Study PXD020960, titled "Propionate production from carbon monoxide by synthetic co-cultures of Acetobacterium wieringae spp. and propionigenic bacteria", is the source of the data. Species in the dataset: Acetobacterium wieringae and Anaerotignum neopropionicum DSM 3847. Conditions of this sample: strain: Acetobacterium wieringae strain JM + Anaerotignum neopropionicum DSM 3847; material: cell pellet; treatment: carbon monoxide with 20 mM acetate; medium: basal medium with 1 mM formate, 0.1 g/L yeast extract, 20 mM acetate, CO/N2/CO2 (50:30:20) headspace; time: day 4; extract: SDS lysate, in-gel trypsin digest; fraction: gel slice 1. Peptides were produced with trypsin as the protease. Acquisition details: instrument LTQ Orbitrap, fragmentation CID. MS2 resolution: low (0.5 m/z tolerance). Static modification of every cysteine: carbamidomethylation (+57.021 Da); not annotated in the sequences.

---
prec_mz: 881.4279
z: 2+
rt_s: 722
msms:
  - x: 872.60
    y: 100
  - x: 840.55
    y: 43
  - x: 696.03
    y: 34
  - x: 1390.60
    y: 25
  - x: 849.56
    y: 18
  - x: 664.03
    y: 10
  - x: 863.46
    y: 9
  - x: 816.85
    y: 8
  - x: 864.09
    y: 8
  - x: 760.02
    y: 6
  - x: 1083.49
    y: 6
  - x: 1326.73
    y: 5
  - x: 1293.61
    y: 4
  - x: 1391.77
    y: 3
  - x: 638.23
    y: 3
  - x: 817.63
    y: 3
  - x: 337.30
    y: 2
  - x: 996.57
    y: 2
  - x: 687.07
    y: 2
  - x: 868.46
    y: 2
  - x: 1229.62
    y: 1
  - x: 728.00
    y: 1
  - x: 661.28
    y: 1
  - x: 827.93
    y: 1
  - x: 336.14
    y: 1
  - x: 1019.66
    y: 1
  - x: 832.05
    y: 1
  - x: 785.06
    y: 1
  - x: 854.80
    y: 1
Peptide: ENKPPLSQTEAM[Oxidation]SGTR (confidence 0.99)
Mods: oxidation on M12
Chemical formula: C71H120N22O28S
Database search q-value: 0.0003
Observed mass: 1760.841 Da
Marked peaks: p-H2O^2+ 872.60, y13^2+ 696.03, y13 1390.60, y15^2+ 816.85, y14^2+ 760.02, y10 1083.49, y12 1293.61, y13 iso1 1391.77, y6 638.23